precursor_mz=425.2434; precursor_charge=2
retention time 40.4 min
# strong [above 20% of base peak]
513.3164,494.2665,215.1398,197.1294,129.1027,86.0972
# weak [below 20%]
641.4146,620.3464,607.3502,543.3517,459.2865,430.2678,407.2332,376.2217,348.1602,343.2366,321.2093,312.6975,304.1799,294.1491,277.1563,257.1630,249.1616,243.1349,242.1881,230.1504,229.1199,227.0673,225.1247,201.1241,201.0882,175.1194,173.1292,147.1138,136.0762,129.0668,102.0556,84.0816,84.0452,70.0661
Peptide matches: {"EIISLM(ox)K": 0.98}
Mods: oxidation on M6
Calculated monoisotopic mass: 848.4677 Da
Mass error: +5.3 ppm
Explained intensity: 73%
Protein: Receptor-interacting serine/threonine-protein kinase 1 (RIPK1, Q13546)
Order taken from the database: E1-I2
Marked peaks: immonium E-H2O 84.05, immonium K-NH3 84.08, immonium L/I 86.10, a1 102.06, y1-H2O 129.10, y1 147.11, int(IS-CO) 173.13, int(IS) 201.12, a2 215.14, b2-H2O 225.12, y2-CH4SO 230.15, b2 243.13, y2 294.15, y5^2 304.18, y3-CH4SO 343.24, int(SLM(ox)) 348.16, y3 407.23, y4-CH4SO 430.27, y4 494.27, y5-CH4SO 543.35, y5 607.35

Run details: Species: Homo sapiens. The sample: strain: HEK293T; material: cells; genotype: overexpression of Flag-tagged human RIPK1; treatment: anti-Flag pull-down of Flag-RIPK1; extract: anti-Flag immunoprecipitate, in-gel tryptic digest. Digest: trypsin. Fragment spectra were generated by HCD and measured on Orbitrap Fusion.